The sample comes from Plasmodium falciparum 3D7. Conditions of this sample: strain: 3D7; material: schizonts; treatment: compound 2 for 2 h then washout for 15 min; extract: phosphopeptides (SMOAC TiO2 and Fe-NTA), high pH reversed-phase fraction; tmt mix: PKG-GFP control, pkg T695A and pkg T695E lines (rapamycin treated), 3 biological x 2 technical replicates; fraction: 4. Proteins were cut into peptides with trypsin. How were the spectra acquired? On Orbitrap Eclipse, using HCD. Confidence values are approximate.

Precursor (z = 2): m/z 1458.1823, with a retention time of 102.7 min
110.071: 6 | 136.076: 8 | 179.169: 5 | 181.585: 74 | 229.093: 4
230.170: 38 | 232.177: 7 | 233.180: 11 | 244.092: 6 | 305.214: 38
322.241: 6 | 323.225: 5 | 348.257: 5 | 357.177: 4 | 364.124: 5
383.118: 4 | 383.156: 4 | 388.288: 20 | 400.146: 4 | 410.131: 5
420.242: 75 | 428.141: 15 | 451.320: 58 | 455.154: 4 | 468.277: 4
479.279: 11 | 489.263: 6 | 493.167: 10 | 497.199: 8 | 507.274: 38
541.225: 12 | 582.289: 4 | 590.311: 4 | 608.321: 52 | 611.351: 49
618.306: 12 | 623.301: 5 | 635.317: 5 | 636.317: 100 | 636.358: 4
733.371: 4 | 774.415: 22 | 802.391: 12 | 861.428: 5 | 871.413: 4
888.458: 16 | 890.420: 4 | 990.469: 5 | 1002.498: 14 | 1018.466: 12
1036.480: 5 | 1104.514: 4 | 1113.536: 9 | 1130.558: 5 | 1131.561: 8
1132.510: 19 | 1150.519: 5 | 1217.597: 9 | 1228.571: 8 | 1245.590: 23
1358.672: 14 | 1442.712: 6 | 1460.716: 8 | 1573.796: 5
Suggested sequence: (tmtpro)-DSEPSSENLLT(ph)LDQNNYC(cam)K(tmtpro) (low, 55%); alternatively (tmtpro)-DSEPS(ph)SENLLTLDQNNYC(cam)K(tmtpro) (very low, 25%); alternatively (tmtpro)-DSEPSS(ph)ENLLTLDQNNYC(cam)K(tmtpro) (very low, 15%)
These differ only in where the modification sits.
Protein match: Protein transport protein SEC7, putative (PF3D7_1442900, Q8IL42)
Protein positions: 2854-2872
Taxon: Plasmodium falciparum
Assignments, assuming the first: y_1 (451.320); y_2 (611.351); y_3 (774.415); y_4 (888.458); y_5 (1002.498); y_6 (1130.558); y_7 (1245.590); y_8 (1358.672); b_1 (420.242); b_2 (507.274); b_3 (636.317); b_4 (733.371); b_7 (1036.480); b_8 (1150.519); y_6-NH3 (1113.536); y_7-NH3 (1228.571); b_2-H2O (489.263); b_3-H2O (618.306); b_5-H2O (802.391); b_7-H2O (1018.466); b_8-H2O (1132.510); a_2 (479.279); a_3 (608.321); NN internal (229.093); EN internal (244.092); ENL internal (357.177); T(ph)LD internal (410.131); Imm-Y (136.076); tag ion (305.214)